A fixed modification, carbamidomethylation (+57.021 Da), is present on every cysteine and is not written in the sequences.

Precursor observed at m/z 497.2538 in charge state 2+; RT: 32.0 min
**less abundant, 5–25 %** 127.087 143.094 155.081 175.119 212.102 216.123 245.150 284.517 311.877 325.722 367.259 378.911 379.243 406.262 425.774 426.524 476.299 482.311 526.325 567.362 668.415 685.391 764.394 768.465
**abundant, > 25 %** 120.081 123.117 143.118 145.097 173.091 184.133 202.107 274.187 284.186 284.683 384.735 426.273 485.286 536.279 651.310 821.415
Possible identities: {"ATGIDFDVR": "very strong"}
Monoisotopic mass: 992.4927 Da
Bond coverage: 6 of 8
Source protein: NADH-quinone oxidoreductase subunit C/D (nuoC, Q8XCW9)
Matched peaks: [(120.081, "Imm-F"), (145.097, "a_2"), (155.081, "b_2-H2O"), (173.091, "b_2"), (175.119, "y_1"), (212.102, "b_3-H2O"), (274.187, "y_2"), (536.279, "y_4"), (651.310, "y_5"), (764.394, "y_6"), (821.415, "y_7")]

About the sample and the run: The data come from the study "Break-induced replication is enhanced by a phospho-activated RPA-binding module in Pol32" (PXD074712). The study's record names Escherichia coli and Saccharomyces cerevisiae. The sample: material: recombinant Trx-Pol32 RBM (aa 248-264) fusion protein expressed in E. coli; treatment: in vitro kinase reaction with TAP-tagged Rim11. Protease used: trypsin. Fragmentation was carried out by HCD, with Orbitrap Exploris 480 as the instrument.